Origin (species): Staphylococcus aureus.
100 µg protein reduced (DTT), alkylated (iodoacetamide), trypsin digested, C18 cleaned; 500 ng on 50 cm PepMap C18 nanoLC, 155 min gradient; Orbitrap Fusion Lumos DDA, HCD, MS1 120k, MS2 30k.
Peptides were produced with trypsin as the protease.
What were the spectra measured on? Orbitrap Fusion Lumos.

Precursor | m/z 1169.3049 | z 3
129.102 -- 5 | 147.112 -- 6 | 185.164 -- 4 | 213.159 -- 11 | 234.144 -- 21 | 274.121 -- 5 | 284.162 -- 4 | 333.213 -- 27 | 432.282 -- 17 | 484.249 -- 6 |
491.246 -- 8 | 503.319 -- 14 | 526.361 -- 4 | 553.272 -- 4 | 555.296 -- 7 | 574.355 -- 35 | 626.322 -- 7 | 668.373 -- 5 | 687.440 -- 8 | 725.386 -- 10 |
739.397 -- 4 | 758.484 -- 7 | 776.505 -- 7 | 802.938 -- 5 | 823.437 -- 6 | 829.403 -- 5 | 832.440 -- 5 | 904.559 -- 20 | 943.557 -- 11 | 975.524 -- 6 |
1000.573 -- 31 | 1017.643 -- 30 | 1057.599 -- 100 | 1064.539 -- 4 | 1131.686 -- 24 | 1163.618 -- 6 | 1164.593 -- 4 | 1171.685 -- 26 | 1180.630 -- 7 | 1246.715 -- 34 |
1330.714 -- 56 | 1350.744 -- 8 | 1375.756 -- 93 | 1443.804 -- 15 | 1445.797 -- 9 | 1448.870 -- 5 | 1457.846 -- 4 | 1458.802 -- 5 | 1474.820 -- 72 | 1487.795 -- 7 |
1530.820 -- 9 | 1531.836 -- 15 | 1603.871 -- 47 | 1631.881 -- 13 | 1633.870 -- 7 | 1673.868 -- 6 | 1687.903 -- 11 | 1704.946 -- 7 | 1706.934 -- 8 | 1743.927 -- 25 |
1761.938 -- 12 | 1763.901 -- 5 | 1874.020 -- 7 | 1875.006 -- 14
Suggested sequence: VLVTLLHQLNDEVETGLTSLC[Carbamidomethyl]IGGGQAIAAVVSK (prob. 0.99)
Molecular formula: C153H261N41O50S; Calculated monoisotopic mass: 3504.8862 Da; Precursor error: +1.9 ppm; Explained intensity: 80%; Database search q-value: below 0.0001; Protein match: Probable acetyl-CoA acyltransferase (SAV0354, Q99WM3); Protein's organism: Staphylococcus aureus
Fragment matches:
  147.112 y1
  234.144 y2
  333.213 y3
  432.282 y4
  503.319 y5
  574.355 y6
  687.440 y7
  758.484 y8
  943.557 y10
  1000.573 y11
  1057.599 y12
  1330.714 y14
  1443.804 y15
  1530.820 y16
  1631.881 y17
  213.159 b2
  526.361 b5
  776.505 b7
  904.559 b8
  1017.643 b9
  1131.686 b10
  1246.715 b11
  1375.756 b12
  1474.820 b13
  1603.871 b14
  1761.938 b16
  1875.006 b17
  129.102 y1-H2O
  1687.903 b15-NH3
  1743.927 b16-H2O
  185.164 a2
  1163.618 precursor-NH3+++
  274.121 internal LC[Carbamidomethyl]
  1531.836 y16 isotope
Likely interfering peptide: DVPQIIWHGLPLTEAFLFSR (2+, m/z 1170.13): y10 1180.630, y12 1350.744, y13 1487.795, y14 1673.868